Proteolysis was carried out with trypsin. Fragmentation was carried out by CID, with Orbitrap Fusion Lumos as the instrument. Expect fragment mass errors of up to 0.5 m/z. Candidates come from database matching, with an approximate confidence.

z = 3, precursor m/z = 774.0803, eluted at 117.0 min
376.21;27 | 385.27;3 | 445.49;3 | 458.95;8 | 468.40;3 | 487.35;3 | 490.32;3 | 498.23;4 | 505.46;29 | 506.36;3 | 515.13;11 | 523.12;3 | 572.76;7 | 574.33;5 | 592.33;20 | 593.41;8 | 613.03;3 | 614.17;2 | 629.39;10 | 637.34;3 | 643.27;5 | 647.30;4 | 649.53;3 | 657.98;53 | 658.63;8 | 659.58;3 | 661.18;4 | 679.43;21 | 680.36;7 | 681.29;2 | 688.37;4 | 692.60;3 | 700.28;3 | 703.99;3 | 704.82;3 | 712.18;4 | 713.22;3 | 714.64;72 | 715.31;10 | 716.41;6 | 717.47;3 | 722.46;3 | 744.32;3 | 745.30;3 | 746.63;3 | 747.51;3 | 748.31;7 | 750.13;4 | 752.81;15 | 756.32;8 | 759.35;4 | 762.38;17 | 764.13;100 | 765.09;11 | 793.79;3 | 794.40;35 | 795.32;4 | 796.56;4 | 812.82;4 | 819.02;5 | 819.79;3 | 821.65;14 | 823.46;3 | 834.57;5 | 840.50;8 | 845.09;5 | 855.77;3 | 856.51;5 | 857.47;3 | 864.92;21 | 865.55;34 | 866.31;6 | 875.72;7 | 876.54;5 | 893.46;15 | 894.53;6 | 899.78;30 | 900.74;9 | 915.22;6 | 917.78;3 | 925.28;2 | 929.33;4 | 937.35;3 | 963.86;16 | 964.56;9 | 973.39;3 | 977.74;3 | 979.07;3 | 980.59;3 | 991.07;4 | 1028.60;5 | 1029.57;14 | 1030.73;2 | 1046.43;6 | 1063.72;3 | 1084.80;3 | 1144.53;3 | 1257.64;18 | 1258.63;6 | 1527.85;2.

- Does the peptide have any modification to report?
  Affirmative: a TMT 6/10/11-plex tag on the N-terminus and a TMT 6/10/11-plex tag on K18.

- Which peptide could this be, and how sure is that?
  1. [+229.1629]-ENGADSILDLGLVDSSEK[+229.1629] (confident)

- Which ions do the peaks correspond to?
  376.21 (y1); 458.95 (b7++); 505.46 (y2); 506.36 (y2 isotope); 572.76 (b9++); 574.33 (y3-H2O); 592.33 (y3); 593.41 (y3 isotope); 629.39 (b10++); 657.98 (b11++); 679.43 (y4); 680.36 (y4 isotope); 714.64 (b12++); 764.13 (b13++); 794.40 (y5); 795.32 (y5 isotope); 821.65 (b14++); 864.92 (b15++); 893.46 (y6); 894.53 (y6 isotope); 899.78 (b16-H2O++); 1029.57 (b8); 1030.73 (b8 isotope); 1063.72 (y8); 1144.53 (b9); 1257.64 (b10); 1258.63 (b10 isotope)